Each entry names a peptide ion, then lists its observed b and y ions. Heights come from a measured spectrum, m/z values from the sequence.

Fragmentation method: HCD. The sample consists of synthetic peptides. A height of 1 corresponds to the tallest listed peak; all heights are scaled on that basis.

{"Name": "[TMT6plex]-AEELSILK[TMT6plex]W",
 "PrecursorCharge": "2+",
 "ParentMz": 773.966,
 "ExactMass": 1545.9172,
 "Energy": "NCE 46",
 "peakList": {"301.207": [0.320, "b1"],"430.250": [0.520, "b2"],"559.292": [1.000, "b3"],"562.355": [0.230, "y2"],"672.377": [0.580, "b4"],"675.439": [0.150, "y3"],"759.409": [0.860, "b5"],"788.523": [0.040, "y4"],"872.493": [0.150, "b6"],"875.555": [0.050, "y5"],"985.577": [0.070, "b7"],"988.639": [0.020, "y6"]}}

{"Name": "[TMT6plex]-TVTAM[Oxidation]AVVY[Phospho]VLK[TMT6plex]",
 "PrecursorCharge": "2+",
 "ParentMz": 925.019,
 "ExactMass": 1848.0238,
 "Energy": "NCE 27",
 "peakList": {"331.218": [0.220, "b1"],"376.276": [1.000, "y1"],"430.286": [0.400, "b2"],"489.360": [0.280, "y2"],"531.334": [0.310, "b3"],"588.428": [0.160, "y3"],"602.371": [0.310, "b4"],"749.406": [0.200, "b5"],"820.444": [0.180, "b6"],"831.458": [0.250, "y4"],"919.512": [0.310, "b7"],"930.526": [0.380, "y5"],"1018.580": [0.190, "b8"],"1029.595": [0.230, "y6"],"1100.632": [0.200, "y7"],"1247.667": [0.090, "y8"],"1261.610": [0.060, "b9"],"1318.704": [0.120, "y9"],"1360.678": [0.110, "b10"],"1419.752": [0.150, "y10"],"1518.820": [0.090, "y11"]}}

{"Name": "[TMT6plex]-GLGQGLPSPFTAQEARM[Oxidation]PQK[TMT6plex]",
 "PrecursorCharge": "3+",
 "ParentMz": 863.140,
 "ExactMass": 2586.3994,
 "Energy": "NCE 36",
 "peakList": {"287.192": [0.192, "b1"],"301.197": [0.038, "y3 2+"],"376.276": [0.231, "y1"],"400.276": [0.231, "b2"],"457.297": [0.154, "b3"],"488.284": [0.077, "y6 2+"],"504.334": [0.038, "y2"],"585.356": [0.269, "b4"],"601.387": [0.385, "y3"],"642.377": [0.577, "b5"],"748.422": [0.038, "y4"],"755.461": [1.000, "b6"],"824.938": [0.038, "y12 2+"],"852.514": [0.038, "b7"],"916.980": [0.173, "y14 2+"],"920.499": [0.173, "b16 2+"],"939.546": [0.327, "b8"],"973.522": [0.019, "y15 2+"],"975.561": [0.019, "y6"],"1002.033": [0.038, "y16 2+"],"1094.573": [0.038, "y18 2+"],"1106.573": [0.019, "b19 2+"],"1151.115": [0.019, "y19 2+"],"1183.667": [0.827, "b10"],"1284.715": [0.038, "b11"],"1355.752": [0.058, "b12"],"1483.811": [0.019, "b13"],"1612.853": [0.096, "b14"],"1683.890": [0.038, "b15"]}}